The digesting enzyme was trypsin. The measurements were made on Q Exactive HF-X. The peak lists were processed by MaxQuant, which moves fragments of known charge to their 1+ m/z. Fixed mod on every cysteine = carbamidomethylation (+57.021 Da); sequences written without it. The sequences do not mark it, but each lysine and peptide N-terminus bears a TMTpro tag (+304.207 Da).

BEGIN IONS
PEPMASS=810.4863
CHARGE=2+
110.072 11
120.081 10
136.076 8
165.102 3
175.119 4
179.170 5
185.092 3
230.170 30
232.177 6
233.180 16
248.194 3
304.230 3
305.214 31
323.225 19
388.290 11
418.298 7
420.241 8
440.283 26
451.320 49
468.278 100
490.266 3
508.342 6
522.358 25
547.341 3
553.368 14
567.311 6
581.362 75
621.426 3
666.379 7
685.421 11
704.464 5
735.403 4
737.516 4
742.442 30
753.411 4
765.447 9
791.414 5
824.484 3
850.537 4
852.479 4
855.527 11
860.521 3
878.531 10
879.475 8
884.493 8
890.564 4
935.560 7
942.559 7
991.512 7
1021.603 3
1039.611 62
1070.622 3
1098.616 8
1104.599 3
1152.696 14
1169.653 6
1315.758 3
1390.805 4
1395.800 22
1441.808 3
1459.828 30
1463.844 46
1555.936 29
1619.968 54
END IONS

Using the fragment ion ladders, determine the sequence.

Precursor m/z = 810.4863, charge = 2+, neutral mass = 1618.958 Da.

Reading from the C-terminal end, the y series starts at water plus a proton (19.018):
y1 451.320: +432.302 = K(+304.21)
y2 522.358: +71.038 = A
y3 685.421: +163.063 = Y
y4 742.442: +57.021 = G
y5 855.527: +113.085 = L/I
y6 942.559: +87.032 = S
y7 1039.611: +97.052 = P
y8 1152.696: +113.085 = L/I
What remains between the final y ion and the whole peptide (MH+)? 467.27 = Y with the terminal +304.21

b series (read from the N-terminus; start 1.007, a proton):
b1 468.278: +467.271 = Y with the terminal +304.21
b2 581.362: +113.084 = L/I
b4 765.447: +184.085 = a gap consistent with P + S
b5 878.531: +113.084 = L/I
b6 935.560: +57.029 = G
b7 1098.616: +163.056 = Y
b8 1169.653: +71.037 = A
From the last b ion up to MH+ less water: 432.30 = K(+304.21)

Spectrum assigned to YLPSLGYAK (calc. 1618.958 Da). Caveat: nothing in these steps tells L from I.

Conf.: 0.99
Peak annotations:
m/z 451.320: y1 +K
m/z 522.358: y2 +A
m/z 685.421: y3 +Y
m/z 742.442: y4 +G
m/z 855.527: y5 +L
m/z 942.559: y6 +S
m/z 1039.611: y7 +P
m/z 1152.696: y8 +L
m/z 468.278: b1 +Y
m/z 581.362: b2 +L
m/z 765.447: b4 +PS
m/z 878.531: b5 +L
m/z 935.560: b6 +G
m/z 1098.616: b7 +Y
m/z 1169.653: b8 +A
m/z 1021.603: y7-H2O
m/z 860.521: b5-H2O
m/z 440.283: a1
m/z 553.368: a2
m/z 850.537: a5
m/z 1070.622: a7
m/z 1619.968: precursor
m/z 185.092: int. PS
m/z 136.076: Imm-Y
m/z 305.214: cleaved tag